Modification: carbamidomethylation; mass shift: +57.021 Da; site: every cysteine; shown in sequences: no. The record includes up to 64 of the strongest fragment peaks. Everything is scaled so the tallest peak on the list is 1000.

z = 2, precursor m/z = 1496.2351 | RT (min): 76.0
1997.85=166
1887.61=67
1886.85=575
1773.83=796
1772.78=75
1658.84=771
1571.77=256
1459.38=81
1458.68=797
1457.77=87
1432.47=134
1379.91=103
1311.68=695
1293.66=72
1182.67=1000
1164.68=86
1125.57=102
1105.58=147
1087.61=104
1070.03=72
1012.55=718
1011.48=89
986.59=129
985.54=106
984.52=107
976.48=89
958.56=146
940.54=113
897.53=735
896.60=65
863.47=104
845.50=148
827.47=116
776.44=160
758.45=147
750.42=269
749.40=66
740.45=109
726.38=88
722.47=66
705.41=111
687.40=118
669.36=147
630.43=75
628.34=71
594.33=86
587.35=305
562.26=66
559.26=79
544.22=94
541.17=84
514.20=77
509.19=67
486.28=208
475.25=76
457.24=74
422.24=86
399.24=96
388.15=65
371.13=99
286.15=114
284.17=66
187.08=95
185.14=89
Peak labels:
185.14,y1 +R[+10.0083]
286.15,y2 +T
399.24,y3 +I
486.28,y4 +S
587.35,y5 +T
750.42,y6 +Y
897.53,y7 +F
1012.55,y8 +D
1125.57,y9 +I
1182.67,y10 +G
1311.68,y11 +E
1458.68,y12 +F
1571.77,y13 +L
1658.84,y14 +S
1773.83,y15 +D
1886.85,y16 +I
705.41,b7
776.44,b8 +A
863.47,b9 +S
976.48,b10 +L
1105.58,b11 +E
1164.68,y10-H2O
1293.66,y11-H2O
284.17,b3-H2O
371.13,b4-H2O
559.26,b6-H2O
687.40,b7-H2O
758.45,b8-H2O
845.50,b9-H2O
958.56,b10-H2O
1087.61,b11-H2O
187.08,a2
Top hit: TLSSSTQASLEIDSLFEGIDFYTSITR[+10.0083] (prob. 99%)
Modifications: a heavy SILAC label on R27 | Formula: C125[13C]6H205N27[15N]4O48 | Bonds covered: 20 of 26 | Species: Homo sapiens

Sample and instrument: Sample species: Homo sapiens. The study maps the human mitochondrial TOM complex interactome and identifies TRABD as a new interactor. In this dataset, HEK293 cells were treated with TRABD siRNA or non-targeting siRNA, SILAC labelled, and lysates were mixed to measure the effect of TRABD knockdown on the cellular proteome, in four biological replicates with a label switch. The sample: strain: HEK293 Flp-In T-REx; material: whole cell lysate; medium: SILAC DMEM high glucose with 10% dialyzed FBS; time: 72 h after siRNA transfection; silac mix: TRABD siRNA versus non-targeting siRNA. Proteins were cut into peptides with trypsin. Instrument: Orbitrap Ascend, HCD. Fragment masses are of low resolution, good to about 0.5 m/z.